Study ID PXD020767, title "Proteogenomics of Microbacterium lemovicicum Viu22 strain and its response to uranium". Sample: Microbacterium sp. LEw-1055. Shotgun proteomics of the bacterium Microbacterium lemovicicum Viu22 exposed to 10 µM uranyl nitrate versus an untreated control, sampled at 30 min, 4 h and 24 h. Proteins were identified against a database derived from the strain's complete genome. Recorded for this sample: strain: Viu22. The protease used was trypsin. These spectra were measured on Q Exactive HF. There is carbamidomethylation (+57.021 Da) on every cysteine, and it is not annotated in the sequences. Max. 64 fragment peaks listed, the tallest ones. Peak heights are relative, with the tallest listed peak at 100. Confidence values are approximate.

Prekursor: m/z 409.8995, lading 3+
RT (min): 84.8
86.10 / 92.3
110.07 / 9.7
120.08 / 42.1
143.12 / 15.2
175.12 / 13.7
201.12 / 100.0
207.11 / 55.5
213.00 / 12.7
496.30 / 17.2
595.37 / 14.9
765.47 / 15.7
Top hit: DLSFGIVALHR (prob. 90%)
Mods: none; Precursor error: -0.4 ppm; Explained intensity: 79%; Cleavages seen: 4 of 10; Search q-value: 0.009; Precursor neutral mass: 1226.677 Da
Fragment ions:
201.12: a2
86.10: immonium L/I
120.08: immonium F
496.30: y4
765.47: y7
595.37: y5
175.12: y1
110.07: immonium H